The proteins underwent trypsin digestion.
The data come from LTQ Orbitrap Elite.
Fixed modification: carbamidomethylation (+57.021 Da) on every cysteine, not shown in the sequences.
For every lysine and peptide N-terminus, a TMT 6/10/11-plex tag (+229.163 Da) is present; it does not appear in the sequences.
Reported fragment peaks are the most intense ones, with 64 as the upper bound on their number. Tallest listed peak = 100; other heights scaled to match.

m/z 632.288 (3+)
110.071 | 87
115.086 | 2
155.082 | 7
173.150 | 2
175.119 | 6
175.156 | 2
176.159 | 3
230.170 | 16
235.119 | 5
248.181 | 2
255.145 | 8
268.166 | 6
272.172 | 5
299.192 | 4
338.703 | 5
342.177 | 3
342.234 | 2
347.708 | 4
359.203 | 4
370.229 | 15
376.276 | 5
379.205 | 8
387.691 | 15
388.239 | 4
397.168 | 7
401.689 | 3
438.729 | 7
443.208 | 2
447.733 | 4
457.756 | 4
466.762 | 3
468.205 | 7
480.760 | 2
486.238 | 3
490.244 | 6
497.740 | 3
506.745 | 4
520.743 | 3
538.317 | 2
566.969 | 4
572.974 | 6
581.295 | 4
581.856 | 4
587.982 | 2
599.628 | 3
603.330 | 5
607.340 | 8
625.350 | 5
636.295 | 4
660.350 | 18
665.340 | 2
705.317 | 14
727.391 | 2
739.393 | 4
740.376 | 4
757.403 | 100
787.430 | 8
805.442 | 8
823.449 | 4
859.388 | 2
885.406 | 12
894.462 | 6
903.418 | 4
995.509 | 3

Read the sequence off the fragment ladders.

Converting the precursor at m/z 632.288 (3+) to neutral mass gives 1893.842 Da.

y ions, from the C-terminus, starting at water plus a proton (19.018):
y1 175.119: +156.101 = R
y2 272.172: +97.053 = P
y3 359.203: +87.031 = S
y4 490.244: +131.041 = M
y5 603.330: +113.086 = L/I
y6 660.350: +57.020 = G
y7 757.403: +97.053 = P
y8 894.462: +137.059 = H
y9 995.509: +101.047 = T
MH+ - last y ion: 899.34 = a stretch that the mass alone does not identify

b series | from N-terminus | start H+ (1.007):
b1 397.168: +396.161 = S(+79.97) with the terminal +229.16
b2 468.205: +71.037 = A
b4 636.295: +168.090 = maybe A + P; order not shown

From b 636.295, y 995.509 and the neutral mass: 264.05 = a stretch that the mass alone does not identify

Putting the steps together: S(+79.97)A[gap 168.090][gap 264.05]THPGLMSPR. This is not a full sequence. Read L as L or I.

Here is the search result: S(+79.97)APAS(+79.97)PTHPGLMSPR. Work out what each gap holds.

168.090 = PA (calculated 168.090)
264.05 = S(+79.97)P (calculated 264.051)
Its calculated mass is 1893.841 Da, and the precursor gives 1893.842.

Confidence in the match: probable, 95%
Assigned peaks:
mz,ion
175.119,y1
272.172,y2
359.203,y3
490.244,y4
603.330,y5
660.350,y6
757.403,y7
379.205,y7^2+
894.462,y8
447.733,y8^2+
995.509,y9
397.168,b1
468.205,b2
636.295,b4
255.145,y2-NH3
342.177,y3-NH3
739.393,y7-H2O
740.376,y7-NH3
438.729,y8-H2O^2+
581.295,y11-H3PO4^2+
665.340,y13-H3PO4^2+
370.229,b2-H3PO4
538.317,b4-H3PO4
705.317,b5-H3PO4
903.418,b7-H3PO4
520.743,b8-H3PO4^2+
599.628,prec-H3PO4^3+
155.082,int(PG)
235.119,int(HP)
268.166,int(PGL)
486.238,int(PGLMS)
110.071,imm H
230.170,cleaved tag